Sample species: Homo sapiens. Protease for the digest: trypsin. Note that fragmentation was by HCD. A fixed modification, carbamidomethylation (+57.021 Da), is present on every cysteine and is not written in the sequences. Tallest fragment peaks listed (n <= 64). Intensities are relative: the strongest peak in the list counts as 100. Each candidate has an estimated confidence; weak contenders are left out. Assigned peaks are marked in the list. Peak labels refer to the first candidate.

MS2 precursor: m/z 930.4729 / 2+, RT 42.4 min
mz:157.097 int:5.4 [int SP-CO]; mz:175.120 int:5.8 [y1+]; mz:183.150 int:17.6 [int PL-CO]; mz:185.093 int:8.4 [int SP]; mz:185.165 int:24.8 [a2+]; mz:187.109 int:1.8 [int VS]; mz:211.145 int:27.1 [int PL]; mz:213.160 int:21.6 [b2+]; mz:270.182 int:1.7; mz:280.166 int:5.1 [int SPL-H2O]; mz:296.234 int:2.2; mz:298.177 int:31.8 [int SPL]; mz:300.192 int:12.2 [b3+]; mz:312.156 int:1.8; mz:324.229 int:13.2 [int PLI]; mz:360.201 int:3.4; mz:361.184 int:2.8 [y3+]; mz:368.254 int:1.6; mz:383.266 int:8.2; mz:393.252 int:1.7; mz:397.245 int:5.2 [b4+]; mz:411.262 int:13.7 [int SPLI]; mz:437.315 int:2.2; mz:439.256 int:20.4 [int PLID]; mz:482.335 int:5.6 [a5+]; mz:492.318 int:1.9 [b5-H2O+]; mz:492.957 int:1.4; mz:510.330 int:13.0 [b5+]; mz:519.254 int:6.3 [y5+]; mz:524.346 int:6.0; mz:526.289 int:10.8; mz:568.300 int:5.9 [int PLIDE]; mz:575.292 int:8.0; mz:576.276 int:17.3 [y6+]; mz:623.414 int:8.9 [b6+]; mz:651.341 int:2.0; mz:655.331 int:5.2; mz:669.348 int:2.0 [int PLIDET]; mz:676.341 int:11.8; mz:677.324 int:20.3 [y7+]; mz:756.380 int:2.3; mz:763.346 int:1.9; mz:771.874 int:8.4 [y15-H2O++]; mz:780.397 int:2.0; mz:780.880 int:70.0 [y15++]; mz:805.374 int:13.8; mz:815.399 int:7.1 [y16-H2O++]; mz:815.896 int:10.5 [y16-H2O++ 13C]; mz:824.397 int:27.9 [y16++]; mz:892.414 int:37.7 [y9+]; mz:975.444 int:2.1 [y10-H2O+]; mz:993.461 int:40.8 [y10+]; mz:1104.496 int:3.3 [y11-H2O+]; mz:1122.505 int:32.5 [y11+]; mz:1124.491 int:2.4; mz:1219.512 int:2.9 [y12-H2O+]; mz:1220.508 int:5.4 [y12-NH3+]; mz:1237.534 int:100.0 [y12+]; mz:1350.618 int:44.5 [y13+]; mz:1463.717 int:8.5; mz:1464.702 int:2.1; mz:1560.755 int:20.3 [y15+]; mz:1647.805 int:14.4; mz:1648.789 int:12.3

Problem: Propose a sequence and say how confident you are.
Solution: IVSPLIDETSQTGGTGQ[+0.9840]R
Estimated probability: 0.98